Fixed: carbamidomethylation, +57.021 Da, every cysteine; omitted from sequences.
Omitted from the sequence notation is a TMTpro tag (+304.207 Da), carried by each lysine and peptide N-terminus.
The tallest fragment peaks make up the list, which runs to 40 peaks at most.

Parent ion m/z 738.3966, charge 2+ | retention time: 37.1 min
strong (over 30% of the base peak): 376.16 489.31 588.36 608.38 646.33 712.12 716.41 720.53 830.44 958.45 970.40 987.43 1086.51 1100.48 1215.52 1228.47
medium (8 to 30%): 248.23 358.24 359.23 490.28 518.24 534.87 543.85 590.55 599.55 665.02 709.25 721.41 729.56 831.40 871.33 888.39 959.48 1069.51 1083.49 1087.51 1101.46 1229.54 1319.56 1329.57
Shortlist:
1. AAAAAVEAAAPMGA - 0.65
2. another sequence or form - 0.35
Ion assignments:
| m/z | ion |
|---|---|
| 376.16 | b1 |
| 518.24 | b3 |
| 588.36 | y7 |
| 729.56 | precursor-H2O(2+) |
| 888.39 | b7 |
| 958.45 | y11 |
| 1083.49 | b10-H2O |
| 1100.48 | y13 |
| 1329.57 | b12 |

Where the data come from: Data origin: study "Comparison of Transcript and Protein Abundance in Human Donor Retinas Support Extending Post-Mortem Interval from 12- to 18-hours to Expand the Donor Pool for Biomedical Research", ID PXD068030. Derived from Homo sapiens. Experimental condition: material: retina (macular punch inferior to fovea); mixed in multiplex: post-mortem interval 12 h and 18 h, 7 donors; fraction: high pH fraction 23% acetonitrile. Digestion of the proteins employed trypsin. Spectra were acquired by CID fragmentation; the instrument was Orbitrap Eclipse. Fragment tolerance: 0.5 m/z.